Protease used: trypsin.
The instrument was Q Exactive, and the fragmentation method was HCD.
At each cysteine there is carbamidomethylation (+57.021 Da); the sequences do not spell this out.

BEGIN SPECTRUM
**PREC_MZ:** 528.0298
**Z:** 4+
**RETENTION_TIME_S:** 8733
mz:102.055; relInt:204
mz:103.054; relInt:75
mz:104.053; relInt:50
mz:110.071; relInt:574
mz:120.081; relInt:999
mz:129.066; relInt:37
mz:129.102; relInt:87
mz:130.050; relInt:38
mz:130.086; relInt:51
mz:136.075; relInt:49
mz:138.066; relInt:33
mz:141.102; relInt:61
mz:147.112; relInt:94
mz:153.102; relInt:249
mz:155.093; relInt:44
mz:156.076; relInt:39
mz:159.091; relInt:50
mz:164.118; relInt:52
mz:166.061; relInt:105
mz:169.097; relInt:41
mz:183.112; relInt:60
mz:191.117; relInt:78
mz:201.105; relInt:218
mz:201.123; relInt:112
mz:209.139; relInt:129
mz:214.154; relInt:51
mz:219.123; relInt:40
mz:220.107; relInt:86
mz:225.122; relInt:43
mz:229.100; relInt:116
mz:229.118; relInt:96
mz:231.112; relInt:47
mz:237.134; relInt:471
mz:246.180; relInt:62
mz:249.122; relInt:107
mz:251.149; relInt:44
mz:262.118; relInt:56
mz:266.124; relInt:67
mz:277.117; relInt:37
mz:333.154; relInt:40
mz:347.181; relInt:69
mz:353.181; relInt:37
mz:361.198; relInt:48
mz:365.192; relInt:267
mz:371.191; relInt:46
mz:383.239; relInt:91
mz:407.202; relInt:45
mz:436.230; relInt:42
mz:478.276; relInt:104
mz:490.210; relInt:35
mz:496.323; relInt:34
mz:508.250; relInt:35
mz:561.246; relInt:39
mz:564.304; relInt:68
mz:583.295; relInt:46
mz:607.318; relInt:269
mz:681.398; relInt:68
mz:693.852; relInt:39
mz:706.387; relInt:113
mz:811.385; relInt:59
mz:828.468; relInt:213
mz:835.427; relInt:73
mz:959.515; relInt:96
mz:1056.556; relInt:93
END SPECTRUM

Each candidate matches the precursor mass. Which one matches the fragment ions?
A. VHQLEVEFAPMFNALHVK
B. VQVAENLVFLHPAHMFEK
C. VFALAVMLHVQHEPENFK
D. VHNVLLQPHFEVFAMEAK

Option: A; peptide: VHQLEVEFAPMFNALHVK. b and y ions with a match: 15 for A, 2 for B, 1 for C and 2 for D.

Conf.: confident
Explained peaks: y1 147.112 | y2 246.180 | y3 383.239 | y4 496.323 | y6 681.398 | y7 828.468 | y8 959.515 | y9 1056.556 | y10(2+) 564.304 | b2 237.134 | b3 365.192 | b4 478.276 | b5 607.318 | b6 706.387 | b7 835.427 | y1-H2O 129.102 | y1-NH3 130.086 | b2-H2O 219.123 | b3-H2O 347.181 | a2 209.139 | AP-CO internal 141.102 | AP internal 169.097 | PM-CO internal 201.105 | EV-CO internal 201.123 | PM internal 229.100 | EV internal 229.118 | EF-CO internal 249.122 | LH internal 251.149 | FN internal 262.118 | HQ internal 266.124 | EF internal 277.117 | FNA internal 333.154 | QLE-H2O internal 353.181 | QLE internal 371.191 | NALH internal 436.230 | PMFN internal 490.210 | HQLE internal 508.250 | PMFNA internal 561.246 | Imm-E 102.055 | Imm-M 104.053 | Imm-H 110.071 | Imm-F 120.081